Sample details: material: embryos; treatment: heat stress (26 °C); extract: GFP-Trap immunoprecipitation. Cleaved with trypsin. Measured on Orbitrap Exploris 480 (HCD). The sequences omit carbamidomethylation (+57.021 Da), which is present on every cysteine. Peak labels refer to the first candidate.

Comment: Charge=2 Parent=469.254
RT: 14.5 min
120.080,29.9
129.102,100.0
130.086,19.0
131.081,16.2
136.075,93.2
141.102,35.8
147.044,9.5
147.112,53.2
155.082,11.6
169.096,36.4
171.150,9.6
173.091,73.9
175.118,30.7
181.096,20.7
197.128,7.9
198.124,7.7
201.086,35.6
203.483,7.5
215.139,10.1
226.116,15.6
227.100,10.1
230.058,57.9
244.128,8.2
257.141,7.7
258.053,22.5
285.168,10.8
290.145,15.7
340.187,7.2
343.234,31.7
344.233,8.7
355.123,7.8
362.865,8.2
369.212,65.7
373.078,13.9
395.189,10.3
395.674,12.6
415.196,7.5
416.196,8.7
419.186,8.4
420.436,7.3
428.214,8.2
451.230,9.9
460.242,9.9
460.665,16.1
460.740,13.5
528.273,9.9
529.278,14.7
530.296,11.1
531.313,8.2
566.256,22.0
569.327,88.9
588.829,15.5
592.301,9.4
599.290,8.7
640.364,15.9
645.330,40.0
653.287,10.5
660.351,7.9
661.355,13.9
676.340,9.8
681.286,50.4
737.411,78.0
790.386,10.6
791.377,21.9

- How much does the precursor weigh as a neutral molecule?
  (m/z − 1.00728) × 2 = 936.493 Da.

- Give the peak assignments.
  {"y1+ +K": 147.112, "y3+ +PV": 343.234, "y5+ +PE": 569.327, "y5++": 285.168, "y6+ +A": 640.364, "y7+ +P": 737.411, "y7++": 369.212, "b2+ +AE": 201.086, "y1-H2O+": 129.102, "y1-NH3+": 130.086, "a2+": 173.091, "p-H2O++": 460.242, "p-NH3++": 460.740, "int(EPAP)": 395.189}

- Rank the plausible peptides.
  AEPAPEPVK
Match confidence: probable